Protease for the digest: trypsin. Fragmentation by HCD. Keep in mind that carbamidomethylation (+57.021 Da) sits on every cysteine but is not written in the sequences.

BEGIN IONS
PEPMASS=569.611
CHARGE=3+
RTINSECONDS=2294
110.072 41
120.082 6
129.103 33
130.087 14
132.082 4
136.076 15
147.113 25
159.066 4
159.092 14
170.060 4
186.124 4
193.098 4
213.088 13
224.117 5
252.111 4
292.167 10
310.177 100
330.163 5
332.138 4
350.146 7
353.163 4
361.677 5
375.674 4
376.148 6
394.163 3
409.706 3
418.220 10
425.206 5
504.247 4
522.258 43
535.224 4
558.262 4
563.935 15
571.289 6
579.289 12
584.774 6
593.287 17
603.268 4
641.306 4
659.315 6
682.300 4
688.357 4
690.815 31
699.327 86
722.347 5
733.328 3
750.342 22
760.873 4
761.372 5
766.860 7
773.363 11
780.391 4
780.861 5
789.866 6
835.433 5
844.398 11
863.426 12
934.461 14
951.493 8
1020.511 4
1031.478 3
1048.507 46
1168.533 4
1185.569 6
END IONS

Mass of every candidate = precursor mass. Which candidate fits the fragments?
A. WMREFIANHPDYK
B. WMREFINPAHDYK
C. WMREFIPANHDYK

A = WMREFIANHPDYK. Matching the b and y ions to the spectrum gives 19 for A, 11 for B and 11 for C.

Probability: 0.99
Fragment annotation: 110.072 = immonium H, 120.082 = immonium F, 129.103 = y1-H2O, 130.087 = y1-NH3, 136.076 = immonium Y, 147.113 = y1, 159.092 = immonium W, 213.088 = int(PD), 224.117 = int(NH-CO), 252.111 = int(NH), 292.167 = y2-H2O, 310.177 = y2, 330.163 = y5++, 350.146 = int(HPD), 375.674 = b5++, 425.206 = y3, 504.247 = y4-H2O, 522.258 = y4, 563.935 = parent-NH3+++, 584.774 = b9-NH3++, 593.287 = b9++, 603.268 = b4, 641.306 = y5-H2O, 659.315 = y5, 690.815 = b11-NH3++, 699.327 = b11++, 722.347 = a5, 750.342 = b5, 760.873 = y12++, 761.372 = y12++ isotope, 773.363 = y6, 780.861 = b12++, 835.433 = a6, 844.398 = y7, 863.426 = b6, 934.461 = b7, 1020.511 = a8, 1031.478 = b8-NH3, 1048.507 = b8, 1168.533 = b9-NH3, 1185.569 = b9